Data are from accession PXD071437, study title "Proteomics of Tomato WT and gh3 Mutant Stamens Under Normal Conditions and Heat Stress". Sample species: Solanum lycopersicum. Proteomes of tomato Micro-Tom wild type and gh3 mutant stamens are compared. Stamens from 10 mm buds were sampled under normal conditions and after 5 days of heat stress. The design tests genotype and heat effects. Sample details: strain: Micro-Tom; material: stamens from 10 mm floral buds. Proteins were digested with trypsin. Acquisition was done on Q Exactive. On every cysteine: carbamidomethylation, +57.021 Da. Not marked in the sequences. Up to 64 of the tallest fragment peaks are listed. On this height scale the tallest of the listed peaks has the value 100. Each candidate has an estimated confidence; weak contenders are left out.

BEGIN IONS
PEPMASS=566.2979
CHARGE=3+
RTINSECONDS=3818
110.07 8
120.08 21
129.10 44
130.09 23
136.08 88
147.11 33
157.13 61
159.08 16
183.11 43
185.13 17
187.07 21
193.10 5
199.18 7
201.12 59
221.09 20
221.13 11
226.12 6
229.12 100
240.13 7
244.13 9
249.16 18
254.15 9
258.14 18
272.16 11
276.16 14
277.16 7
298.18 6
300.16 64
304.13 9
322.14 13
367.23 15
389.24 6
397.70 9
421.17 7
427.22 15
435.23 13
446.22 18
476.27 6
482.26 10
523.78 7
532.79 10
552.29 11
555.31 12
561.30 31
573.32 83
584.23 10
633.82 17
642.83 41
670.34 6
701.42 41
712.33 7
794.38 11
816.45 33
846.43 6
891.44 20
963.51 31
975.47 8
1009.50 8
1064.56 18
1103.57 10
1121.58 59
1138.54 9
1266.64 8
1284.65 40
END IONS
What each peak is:
147.11	y1 +K
276.16	y2 +E
389.24	y3 +L
476.27	y4 +S
573.32	y5 +P
701.42	y6 +K
816.45	y7 +D
963.51	y8 +F
482.26	y8++
1064.56	y9 +T
532.79	y9++
1121.58	y10 +G
561.30	y10++
1284.65	y11 +Y
642.83	y11++
229.12	b2 +LD
300.16	b3 +A
129.10	y1-H2O
130.09	y1-NH3
258.14	y2-H2O
555.31	y5-H2O
523.78	y9-H2O++
1103.57	y10-H2O
552.29	y10-H2O++
1266.64	y11-H2O
633.82	y11-H2O++
201.12	a2
272.16	a3
157.13	int AI-CO
159.08	int GT
185.13	int AI
187.07	int DA
193.10	int YG-CO
221.09	int YG
244.13	int DK
249.16	int IY-CO
277.16	int IY
298.18	int PSL
304.13	int YGT-H2O
322.14	int YGT
421.17	int GTFD
427.22	int PSLE
120.08	immonium F
136.08	immonium Y
Proposed peptides:
1. LDAIYGTFDKPSLEK	99%
Modified residues: none
Formula: C78H121N17O25
Backbone bonds with an ion: 13 of 14
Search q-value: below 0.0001
Protein's organism: Solanum lycopersicum
Residues whose order the peaks leave open: L1-D2